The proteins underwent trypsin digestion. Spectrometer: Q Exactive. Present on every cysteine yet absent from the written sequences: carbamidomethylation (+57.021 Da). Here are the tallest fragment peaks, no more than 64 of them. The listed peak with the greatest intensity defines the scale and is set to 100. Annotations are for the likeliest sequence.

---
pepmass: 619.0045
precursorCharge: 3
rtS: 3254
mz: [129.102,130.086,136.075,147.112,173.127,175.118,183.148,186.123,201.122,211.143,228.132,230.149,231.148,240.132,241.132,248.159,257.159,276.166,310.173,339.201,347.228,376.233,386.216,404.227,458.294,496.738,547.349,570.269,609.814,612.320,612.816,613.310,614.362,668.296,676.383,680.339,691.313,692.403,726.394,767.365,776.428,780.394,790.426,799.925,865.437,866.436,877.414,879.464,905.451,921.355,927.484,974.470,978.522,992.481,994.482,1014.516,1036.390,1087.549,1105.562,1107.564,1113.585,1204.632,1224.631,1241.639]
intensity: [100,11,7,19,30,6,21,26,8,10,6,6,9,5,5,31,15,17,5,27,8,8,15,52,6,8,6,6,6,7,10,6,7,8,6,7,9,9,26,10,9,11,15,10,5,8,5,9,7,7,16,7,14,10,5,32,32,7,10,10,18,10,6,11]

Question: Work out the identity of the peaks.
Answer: {"147.112": "y1", "248.159": "y2", "347.228": "y3", "676.383": "y6", "790.426": "y7", "927.484": "y8", "1014.516": "y9", "1113.585": "y10", "1241.639": "y11", "726.394": "y13++", "799.925": "y14++", "257.159": "b3", "404.227": "b4", "614.362": "b6", "129.102": "y1-H2O", "130.086": "y1-NH3", "230.149": "y2-H2O", "612.320": "y11-H2O++", "612.816": "y11-NH3++", "240.132": "b3-NH3", "386.216": "b4-H2O", "376.233": "a4", "339.201": "internal PIQ"}

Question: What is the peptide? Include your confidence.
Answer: {"AGKFPIQVSHNESLVTK": "99%"}